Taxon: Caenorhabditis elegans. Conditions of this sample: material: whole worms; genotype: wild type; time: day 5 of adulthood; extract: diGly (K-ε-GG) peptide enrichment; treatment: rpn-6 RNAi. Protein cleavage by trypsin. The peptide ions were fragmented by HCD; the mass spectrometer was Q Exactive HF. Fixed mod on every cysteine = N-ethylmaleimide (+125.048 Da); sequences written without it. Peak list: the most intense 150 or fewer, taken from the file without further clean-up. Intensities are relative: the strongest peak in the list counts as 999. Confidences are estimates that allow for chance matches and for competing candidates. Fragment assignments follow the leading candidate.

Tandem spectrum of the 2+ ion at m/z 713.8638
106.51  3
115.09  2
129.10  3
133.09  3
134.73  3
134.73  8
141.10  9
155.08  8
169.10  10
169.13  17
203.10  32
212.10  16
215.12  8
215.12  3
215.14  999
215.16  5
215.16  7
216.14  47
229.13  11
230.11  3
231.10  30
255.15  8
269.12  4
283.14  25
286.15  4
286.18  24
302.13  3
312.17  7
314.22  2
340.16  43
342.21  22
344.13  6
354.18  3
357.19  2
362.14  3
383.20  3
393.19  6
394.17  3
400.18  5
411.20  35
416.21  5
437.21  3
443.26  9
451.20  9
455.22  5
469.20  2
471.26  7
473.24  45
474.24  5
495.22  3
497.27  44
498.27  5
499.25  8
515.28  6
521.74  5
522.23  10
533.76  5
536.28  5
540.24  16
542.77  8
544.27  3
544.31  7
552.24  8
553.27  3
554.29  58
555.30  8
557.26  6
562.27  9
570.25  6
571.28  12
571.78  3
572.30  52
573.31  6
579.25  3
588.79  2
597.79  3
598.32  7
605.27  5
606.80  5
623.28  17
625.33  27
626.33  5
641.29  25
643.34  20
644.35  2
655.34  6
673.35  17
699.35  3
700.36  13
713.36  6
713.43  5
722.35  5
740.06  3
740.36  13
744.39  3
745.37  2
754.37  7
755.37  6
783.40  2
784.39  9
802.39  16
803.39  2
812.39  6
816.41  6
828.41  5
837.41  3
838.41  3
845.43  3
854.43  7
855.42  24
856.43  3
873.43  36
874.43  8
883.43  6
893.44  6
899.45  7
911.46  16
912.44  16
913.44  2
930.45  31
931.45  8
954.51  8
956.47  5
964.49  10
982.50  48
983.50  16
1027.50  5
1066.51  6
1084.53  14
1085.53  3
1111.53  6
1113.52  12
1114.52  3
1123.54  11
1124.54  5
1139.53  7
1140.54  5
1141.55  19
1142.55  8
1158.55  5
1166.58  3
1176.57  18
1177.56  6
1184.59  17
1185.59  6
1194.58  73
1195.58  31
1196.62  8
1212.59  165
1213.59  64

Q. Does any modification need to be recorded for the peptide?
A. Yes, record a diglycine remnant of ubiquitin on K3.

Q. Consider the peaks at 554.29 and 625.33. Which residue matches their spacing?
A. The step is 71.04; alanine (A) has residue mass 71.04 and matches it.

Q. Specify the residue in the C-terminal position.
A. V = valine.

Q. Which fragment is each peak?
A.
141.10 → internal AP-CO
155.08 → internal GP
169.10 → internal AP
203.10 → a2
212.10 → internal GPG
215.14 → y2
216.14 → y2 isotope
231.10 → b2
269.12 → internal GPGG
283.14 → internal AGPG
286.18 → y3
302.13 → internal TEA
314.22 → internal K[GG]V-CO
342.21 → internal K[GG]V
443.26 → internal K[GG]VT
455.22 → b3-H2O
471.26 → internal EK[GG]V
473.24 → b3
474.24 → b3 isotope
497.27 → y6
498.27 → y6 isotope
533.76 → b10-H2O^2+
542.77 → b10^2+
544.31 → a4
554.29 → y7
555.30 → y7 isotope
562.27 → b11-H2O^2+
571.28 → b11^2+
571.78 → b11^2+ isotope
572.30 → b4
573.31 → b4 isotope
597.79 → b12-H2O^2+
606.80 → b12^2+
625.33 → y8
626.33 → y8 isotope
655.34 → b5-H2O
673.35 → b5
754.37 → y9
755.37 → y9 isotope
784.39 → b6-H2O
802.39 → b6
803.39 → b6 isotope
837.41 → y10-H2O
845.43 → a7
855.42 → y10
856.43 → y10 isotope
873.43 → b7
874.43 → b7 isotope
912.44 → b8-H2O
913.44 → b8-H2O isotope
930.45 → b8
931.45 → b8 isotope
1027.50 → b9
1066.51 → b10-H2O
1084.53 → b10
1085.53 → b10 isotope
1123.54 → b11-H2O
1124.54 → b11-H2O isotope
1141.55 → b11
1142.55 → b11 isotope
1184.59 → a12
1185.59 → a12 isotope
1194.58 → b12-H2O
1195.58 → b12-H2O isotope
1196.62 → y12
1212.59 → b12
1213.59 → b12 isotope

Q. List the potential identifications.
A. TEK[GG]VTEAGPGGAPV (confidence 0.99)

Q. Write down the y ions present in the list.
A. y2, y3, y6, y7, y8, y9, y10 and y12.